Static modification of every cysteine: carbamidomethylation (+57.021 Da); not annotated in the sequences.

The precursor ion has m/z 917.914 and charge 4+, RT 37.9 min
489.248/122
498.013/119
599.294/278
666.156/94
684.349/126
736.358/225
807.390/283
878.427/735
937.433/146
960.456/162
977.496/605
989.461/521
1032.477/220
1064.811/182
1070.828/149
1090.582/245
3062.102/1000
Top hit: ETTENESANEGYRFGQEEETYNIVAAHGYFGR
Estimated confidence: 60%
Assigned peaks:
y9 2+ 489.248
y5 599.294
y12 2+ 684.349
y6 736.358
y7 807.390
y8 878.427
y9 977.496
y10 1090.582

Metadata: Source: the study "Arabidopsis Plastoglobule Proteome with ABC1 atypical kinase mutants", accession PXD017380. The biological source of the sample is Arabidopsis thaliana. Conditions of this sample: strain: Col-0; time: 2.5 weeks growth; medium: soil, 16 hour photoperiod. The peptides come from proteins digested with trypsin. Acquired on Q Exactive.